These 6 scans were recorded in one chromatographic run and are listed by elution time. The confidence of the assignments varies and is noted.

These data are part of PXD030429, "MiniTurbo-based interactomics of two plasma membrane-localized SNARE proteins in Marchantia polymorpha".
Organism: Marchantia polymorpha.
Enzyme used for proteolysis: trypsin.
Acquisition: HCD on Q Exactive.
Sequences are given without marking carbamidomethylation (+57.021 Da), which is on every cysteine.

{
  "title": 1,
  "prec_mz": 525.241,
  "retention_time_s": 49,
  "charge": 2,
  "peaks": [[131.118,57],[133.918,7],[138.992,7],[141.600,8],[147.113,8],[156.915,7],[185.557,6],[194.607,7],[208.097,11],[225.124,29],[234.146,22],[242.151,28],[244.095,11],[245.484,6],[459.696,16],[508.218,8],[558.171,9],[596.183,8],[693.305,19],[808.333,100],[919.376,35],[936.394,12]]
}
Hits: {"LQDSNEESK": "probable"}
Fragment annotation: 147.113 [y1], 225.124 [b2-NH3], 234.146 [y2], 242.151 [b2], 244.095 [int QD], 459.696 [y8-H2O++], 693.305 [y6], 808.333 [y7], 919.376 [y8-NH3], 936.394 [y8]

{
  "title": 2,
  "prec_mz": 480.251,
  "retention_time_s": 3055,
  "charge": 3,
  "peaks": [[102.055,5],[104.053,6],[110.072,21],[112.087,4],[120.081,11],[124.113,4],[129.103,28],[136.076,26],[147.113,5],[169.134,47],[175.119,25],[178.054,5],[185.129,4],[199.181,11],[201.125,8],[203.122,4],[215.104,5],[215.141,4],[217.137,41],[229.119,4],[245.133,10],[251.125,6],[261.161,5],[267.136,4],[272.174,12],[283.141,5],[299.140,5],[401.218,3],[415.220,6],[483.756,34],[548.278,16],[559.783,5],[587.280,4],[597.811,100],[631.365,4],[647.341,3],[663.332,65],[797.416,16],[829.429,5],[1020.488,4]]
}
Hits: {"IMVEYRETIER": "probable"}
Fragment annotation: 102.055 [imm(E)], 104.053 [imm(M)], 112.087 [imm(R-NH3)], 136.076 [imm(Y)], 175.119 [y1], 201.125 [int VE-CO], 215.141 [int TI], 217.137 [a2], 229.119 [int VE], 245.133 [b2], 483.756 [y7++], 548.278 [y8++], 559.783 [b9-NH3++], 597.811 [y9++], 647.341 [y5], 663.332 [y10++]

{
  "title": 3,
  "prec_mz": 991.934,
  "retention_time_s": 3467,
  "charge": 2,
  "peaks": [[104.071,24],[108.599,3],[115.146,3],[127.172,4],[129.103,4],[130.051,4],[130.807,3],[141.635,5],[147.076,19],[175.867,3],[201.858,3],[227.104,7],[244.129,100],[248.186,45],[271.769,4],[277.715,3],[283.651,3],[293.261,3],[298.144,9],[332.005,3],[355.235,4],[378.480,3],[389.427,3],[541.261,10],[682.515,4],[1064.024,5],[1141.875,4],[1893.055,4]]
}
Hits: not identified

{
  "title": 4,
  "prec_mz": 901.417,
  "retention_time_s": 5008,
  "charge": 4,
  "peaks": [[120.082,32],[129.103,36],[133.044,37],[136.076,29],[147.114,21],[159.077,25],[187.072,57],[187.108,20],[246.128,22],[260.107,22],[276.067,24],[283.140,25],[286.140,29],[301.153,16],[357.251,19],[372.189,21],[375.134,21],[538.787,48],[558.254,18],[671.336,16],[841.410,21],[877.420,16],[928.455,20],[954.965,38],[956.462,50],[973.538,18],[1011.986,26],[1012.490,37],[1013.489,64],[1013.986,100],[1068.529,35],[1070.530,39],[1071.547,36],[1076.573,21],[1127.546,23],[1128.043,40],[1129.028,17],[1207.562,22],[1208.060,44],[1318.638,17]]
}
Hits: no peptide assigned

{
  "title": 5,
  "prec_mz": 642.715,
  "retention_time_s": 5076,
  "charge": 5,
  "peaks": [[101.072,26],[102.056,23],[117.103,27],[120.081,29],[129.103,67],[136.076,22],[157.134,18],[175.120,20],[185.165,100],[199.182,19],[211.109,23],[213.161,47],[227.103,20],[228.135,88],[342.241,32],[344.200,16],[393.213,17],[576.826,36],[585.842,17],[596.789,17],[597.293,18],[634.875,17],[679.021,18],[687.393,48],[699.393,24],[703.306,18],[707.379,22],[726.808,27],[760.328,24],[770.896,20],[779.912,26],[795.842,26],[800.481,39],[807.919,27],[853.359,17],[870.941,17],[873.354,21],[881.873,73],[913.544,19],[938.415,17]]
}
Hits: unidentified

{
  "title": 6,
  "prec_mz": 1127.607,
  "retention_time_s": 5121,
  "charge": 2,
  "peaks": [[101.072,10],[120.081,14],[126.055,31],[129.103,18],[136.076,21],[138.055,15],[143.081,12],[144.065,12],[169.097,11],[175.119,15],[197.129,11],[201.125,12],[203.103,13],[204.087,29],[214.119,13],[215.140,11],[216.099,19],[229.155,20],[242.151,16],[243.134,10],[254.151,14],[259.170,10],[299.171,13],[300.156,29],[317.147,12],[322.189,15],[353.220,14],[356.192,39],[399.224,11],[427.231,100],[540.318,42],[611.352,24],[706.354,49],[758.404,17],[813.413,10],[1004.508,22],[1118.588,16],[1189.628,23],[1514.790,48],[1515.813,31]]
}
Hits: none found